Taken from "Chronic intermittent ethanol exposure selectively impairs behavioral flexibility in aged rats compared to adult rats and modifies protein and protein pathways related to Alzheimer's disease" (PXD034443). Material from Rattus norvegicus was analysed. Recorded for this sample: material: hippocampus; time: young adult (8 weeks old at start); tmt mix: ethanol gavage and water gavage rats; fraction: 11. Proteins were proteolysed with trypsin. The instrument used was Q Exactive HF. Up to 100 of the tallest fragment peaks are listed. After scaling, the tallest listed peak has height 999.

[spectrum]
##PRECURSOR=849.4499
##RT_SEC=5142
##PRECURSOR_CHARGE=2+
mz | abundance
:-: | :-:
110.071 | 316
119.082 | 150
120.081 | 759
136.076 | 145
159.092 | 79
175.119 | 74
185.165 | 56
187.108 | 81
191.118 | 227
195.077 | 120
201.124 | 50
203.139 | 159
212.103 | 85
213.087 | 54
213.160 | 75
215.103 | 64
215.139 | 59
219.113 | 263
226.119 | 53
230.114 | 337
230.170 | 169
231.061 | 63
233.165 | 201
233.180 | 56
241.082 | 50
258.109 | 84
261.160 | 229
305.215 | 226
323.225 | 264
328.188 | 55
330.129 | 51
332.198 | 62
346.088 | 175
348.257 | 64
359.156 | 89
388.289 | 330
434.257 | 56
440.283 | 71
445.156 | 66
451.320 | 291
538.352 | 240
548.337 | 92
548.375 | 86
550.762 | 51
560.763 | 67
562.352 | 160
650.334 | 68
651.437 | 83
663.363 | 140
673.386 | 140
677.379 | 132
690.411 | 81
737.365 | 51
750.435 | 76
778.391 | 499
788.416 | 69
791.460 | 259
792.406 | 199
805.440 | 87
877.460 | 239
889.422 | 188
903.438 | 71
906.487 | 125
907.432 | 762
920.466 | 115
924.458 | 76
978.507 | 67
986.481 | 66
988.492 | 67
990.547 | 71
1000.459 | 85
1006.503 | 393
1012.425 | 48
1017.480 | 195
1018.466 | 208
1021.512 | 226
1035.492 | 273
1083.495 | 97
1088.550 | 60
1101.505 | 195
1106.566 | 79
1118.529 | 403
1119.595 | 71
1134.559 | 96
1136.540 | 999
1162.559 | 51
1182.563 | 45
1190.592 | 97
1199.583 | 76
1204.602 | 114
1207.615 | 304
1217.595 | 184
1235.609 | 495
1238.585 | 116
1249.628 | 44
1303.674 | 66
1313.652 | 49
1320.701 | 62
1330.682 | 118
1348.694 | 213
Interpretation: TQEK[TMTpro]DDDVLFAL
Posterior probability: 0.99
Chemical formula: C69[13C]7H121N15[15N]2O26
Monoisotopic mass: 1696.8844 Da
Intensity explained: 47%
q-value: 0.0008
Species: Rattus norvegicus
Neutral mass: 1696.885 Da
Peak identities: {"120.081": "Imm-F", "203.139": "y2", "212.103": "b2-H2O", "213.087": "b2-NH3", "230.114": "b2", "305.215": "tag ion", "328.188": "DVL internal", "330.129": "DDV internal", "332.198": "y3-H2O", "346.088": "DDD internal", "359.156": "b3", "445.156": "DDDV internal", "663.363": "K[TMTpro]DD internal", "677.379": "EK[TMTpro]D internal", "690.411": "QEK[TMTpro] internal", "778.391": "K[TMTpro]DDD internal", "791.460": "b4", "792.406": "EK[TMTpro]DD internal", "805.440": "QEK[TMTpro]D internal", "906.487": "b5", "907.432": "y8", "1021.512": "b6", "1118.529": "b7-H2O", "1136.540": "b7", "1207.615": "a8", "1217.595": "b8-H2O", "1235.609": "b8", "1320.701": "a9", "1330.682": "b9-H2O", "1348.694": "b9"}